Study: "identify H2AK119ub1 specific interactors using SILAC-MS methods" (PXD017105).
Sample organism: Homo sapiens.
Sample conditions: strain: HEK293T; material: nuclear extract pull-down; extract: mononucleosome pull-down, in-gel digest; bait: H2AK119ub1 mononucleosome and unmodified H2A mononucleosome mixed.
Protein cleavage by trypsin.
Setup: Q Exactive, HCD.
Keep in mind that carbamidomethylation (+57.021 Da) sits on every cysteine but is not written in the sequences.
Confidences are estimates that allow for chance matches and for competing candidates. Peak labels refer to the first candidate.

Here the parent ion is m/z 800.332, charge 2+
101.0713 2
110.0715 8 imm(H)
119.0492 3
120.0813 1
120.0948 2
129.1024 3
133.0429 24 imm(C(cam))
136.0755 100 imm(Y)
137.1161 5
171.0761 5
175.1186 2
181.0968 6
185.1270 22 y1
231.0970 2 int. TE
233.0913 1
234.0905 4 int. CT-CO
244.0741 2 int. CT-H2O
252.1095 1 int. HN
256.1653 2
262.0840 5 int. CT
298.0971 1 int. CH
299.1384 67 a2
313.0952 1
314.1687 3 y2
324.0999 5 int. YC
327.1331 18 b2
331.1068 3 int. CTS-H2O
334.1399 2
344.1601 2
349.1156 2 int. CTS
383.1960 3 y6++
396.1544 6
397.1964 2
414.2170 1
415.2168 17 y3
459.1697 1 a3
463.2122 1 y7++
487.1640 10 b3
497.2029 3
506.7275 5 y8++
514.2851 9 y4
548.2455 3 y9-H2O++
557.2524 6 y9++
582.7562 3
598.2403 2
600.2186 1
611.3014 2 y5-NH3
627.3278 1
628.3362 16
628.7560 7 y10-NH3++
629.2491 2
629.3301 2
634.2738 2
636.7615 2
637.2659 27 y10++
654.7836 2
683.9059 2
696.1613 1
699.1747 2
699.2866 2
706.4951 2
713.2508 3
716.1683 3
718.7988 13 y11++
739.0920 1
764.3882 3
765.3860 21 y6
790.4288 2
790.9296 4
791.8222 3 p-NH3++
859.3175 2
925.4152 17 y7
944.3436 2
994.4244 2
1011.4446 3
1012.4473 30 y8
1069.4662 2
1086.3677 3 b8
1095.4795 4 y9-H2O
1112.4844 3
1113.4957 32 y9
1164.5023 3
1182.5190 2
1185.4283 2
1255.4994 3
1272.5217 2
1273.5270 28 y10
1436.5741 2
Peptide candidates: {"YYCTSCHNVTER[+10.0083]": 0.99}
Modified residues: a heavy SILAC label on R12 | Monoisotopic mass: 1598.6481 Da | Matched intensity: 79% | Cleavages seen: 10 of 11 | Protein's organism: Homo sapiens | Measured neutral mass: 1598.649 Da